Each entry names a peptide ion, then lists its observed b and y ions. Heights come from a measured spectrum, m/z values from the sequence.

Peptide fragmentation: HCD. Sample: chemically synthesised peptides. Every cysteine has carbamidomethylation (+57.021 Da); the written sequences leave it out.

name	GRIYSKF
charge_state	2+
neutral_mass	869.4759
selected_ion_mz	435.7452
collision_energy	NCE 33
|m/z|norm. int.|annotation|
|:-:|:-:|:-:|
|166.086|559|y1|
|214.130|280|b2|
|294.181|120|y2|
|327.214|160|b3|
|353.206|60|b6^2|
|381.213|40|y3|
|490.277|559|b4|
|544.277|20|y4|
|577.309|999|b5|
|657.361|30|y5|
|705.404|599|b6|
$$$$

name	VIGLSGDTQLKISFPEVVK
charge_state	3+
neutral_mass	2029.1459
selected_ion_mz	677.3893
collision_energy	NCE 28
|m/z|norm. int.|annotation|
|:-:|:-:|:-:|
|147.113|30|y1|
|213.160|160|b2|
|246.181|30|y2|
|270.181|110|b3|
|383.265|20|b4|
|571.345|50|y5|
|694.911|40|y12^2|
|718.413|20|y6|
|752.424|10|y13^2|
|780.935|90|y14^2|
|805.445|50|y7|
|824.451|310|y15^2|
|843.459|20|b16^2|
|880.993|60|y16^2|
|909.504|999|y17^2|
|918.529|40|y8|
|966.046|60|y18^2|
|1046.625|30|y9|
|1159.708|10|y10|
$$$$

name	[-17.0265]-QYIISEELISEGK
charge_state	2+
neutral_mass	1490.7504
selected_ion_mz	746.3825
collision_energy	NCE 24
|m/z|norm. int.|annotation|
|:-:|:-:|:-:|
|147.113|20|y1|
|204.134|110|y2|
|275.103|10|b2|
|333.177|70|y3|
|388.187|480|b3|
|420.209|410|y4|
|496.251|10|y9^2|
|501.271|270|b4|
|533.293|130|y5|
|552.793|130|y10^2|
|588.303|110|b5|
|609.335|40|y11^2|
|646.377|100|y6|
|717.345|20|b6|
|775.420|150|y7|
|846.388|160|b7|
|904.462|230|y8|
|959.472|120|b8|
|991.494|999|y9|
|1072.556|50|b9|
|1104.578|200|y10|
|1159.588|10|b10|
$$$$

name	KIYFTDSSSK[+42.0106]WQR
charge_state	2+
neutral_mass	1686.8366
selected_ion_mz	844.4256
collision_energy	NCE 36
|m/z|norm. int.|annotation|
|:-:|:-:|:-:|
|175.119|253|y1|
|242.186|147|b2|
|303.178|107|y2|
|405.250|107|b3|
|489.257|40|y3|
|659.362|40|y4|
|746.394|133|y5|
|833.426|133|y6|
|920.458|839|y7|
|1035.485|493|y8|
|1136.533|839|y9|
|1283.601|706|y10|
|1446.665|999|y11|
|1559.749|160|y12|
$$$$

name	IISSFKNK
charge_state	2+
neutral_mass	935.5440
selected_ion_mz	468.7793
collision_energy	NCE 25
|m/z|norm. int.|annotation|
|:-:|:-:|:-:|
|147.113|20|y1|
|227.175|210|b2|
|261.156|30|y2|
|314.207|30|b3|
|355.695|80|y6^2|
|389.251|20|y3|
|412.237|100|y7^2|
|536.319|30|y4|
|623.351|60|y5|
|710.383|999|y6|
|790.446|10|b7|
|823.467|130|y7|
$$$$

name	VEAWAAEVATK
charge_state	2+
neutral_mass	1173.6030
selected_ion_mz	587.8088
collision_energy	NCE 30
|m/z|norm. int.|annotation|
|:-:|:-:|:-:|
|147.113|360|y1|
|229.118|999|b2|
|248.160|170|y2|
|300.155|410|b3|
|319.198|120|y3|
|418.266|140|y4|
|438.235|70|y8^2|
|473.753|30|y9^2|
|486.235|70|b4|
|547.309|120|y5|
|557.272|50|b5|
|618.346|430|y6|
|628.309|80|b6|
|689.383|759|y7|
|875.462|420|y8|
|946.499|739|y9|
|1075.542|120|y10|
$$$$